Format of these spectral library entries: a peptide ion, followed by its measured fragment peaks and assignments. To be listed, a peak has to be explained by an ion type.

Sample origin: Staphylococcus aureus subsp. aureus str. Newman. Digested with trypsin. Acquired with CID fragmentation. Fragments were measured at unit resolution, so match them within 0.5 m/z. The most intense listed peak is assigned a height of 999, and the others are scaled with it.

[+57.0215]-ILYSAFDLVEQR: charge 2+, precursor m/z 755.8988
  256.1 [171] = a(2)
  284.2 [171] = b(2)
  303.2 [69] = y(2)
  432.2 [282] = y(3)
  447.3 [192] = b(3)
  516.4 [46] = b(4)-18
  531.3 [170] = y(4)
  587.2 [155] = b(5)-18
  605.3 [55] = b(5)
  614.4 [46] = y(10)^2+
  644.4 [100] = y(5)
  746.8 [97] = prec-18^2+
  867.5 [142] = b(7)
  906.5 [398] = y(7)
  977.6 [189] = y(8)
  980.4 [206] = b(8)
  1064.6 [499] = y(9)
  1079.6 [344] = b(9)
  1208.7 [69] = b(10)
  1209.6 [72] = y(10)-18
  1227.7 [999] = y(10)
  1340.9 [40] = y(11)
Assignment confidence: 0.85